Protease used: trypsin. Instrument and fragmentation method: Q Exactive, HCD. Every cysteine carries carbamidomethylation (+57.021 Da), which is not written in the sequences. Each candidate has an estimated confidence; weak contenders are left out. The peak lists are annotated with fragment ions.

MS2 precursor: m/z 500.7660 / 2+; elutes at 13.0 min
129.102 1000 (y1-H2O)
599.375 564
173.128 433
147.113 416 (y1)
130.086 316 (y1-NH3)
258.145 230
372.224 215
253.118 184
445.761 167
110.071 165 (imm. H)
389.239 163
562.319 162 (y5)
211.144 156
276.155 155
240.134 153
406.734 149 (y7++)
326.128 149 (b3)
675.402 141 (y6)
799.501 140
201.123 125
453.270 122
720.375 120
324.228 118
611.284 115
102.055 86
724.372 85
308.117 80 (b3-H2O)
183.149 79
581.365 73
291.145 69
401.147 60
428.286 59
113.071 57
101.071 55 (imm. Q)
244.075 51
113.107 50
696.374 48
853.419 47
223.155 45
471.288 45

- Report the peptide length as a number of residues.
  Peptide length = 9 residues.

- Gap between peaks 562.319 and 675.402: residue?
  A difference of 113.083 is observed; it matches leucine or isoleucine (L/I), residue mass 113.084.

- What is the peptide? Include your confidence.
  GMHISSQIK
Estimated confidence: 99%
Also possible: n/a